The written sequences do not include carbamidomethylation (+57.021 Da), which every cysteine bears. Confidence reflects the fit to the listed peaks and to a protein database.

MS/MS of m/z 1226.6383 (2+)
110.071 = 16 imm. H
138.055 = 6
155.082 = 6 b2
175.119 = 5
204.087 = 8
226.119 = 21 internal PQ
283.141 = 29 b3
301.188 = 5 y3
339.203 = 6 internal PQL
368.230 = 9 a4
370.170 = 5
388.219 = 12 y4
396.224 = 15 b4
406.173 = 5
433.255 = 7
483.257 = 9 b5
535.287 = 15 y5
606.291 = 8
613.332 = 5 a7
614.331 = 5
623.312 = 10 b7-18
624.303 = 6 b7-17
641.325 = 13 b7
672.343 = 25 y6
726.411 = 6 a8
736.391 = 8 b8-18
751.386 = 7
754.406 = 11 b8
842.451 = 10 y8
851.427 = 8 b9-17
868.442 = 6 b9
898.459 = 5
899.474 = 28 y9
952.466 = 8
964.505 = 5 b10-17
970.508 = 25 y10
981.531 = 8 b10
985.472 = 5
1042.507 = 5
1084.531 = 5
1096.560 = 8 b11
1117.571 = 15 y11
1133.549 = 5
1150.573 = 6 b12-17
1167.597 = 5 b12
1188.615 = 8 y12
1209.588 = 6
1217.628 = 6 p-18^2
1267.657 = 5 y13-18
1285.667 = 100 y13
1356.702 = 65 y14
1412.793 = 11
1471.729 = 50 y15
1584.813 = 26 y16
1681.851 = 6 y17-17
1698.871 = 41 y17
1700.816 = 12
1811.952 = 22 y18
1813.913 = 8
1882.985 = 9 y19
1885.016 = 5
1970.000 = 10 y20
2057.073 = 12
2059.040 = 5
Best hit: GPQLSSALNLDAPAFAGGLHFSGPK
Estimated confidence: firm, 99%
Modified residues: none
Molecular formula: C111H170N30O33
Mass error: +3.0 ppm
Intensity explained: 83%

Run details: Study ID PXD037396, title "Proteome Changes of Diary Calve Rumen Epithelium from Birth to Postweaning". The sample was prepared from Bos taurus. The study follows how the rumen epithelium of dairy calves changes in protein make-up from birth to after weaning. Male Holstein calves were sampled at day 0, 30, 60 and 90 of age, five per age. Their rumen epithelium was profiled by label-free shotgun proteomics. The sample: strain: Holstein; material: rumen epithelium. Digestion: trypsin. Instrument: Q Exactive HF (fragmentation by HCD).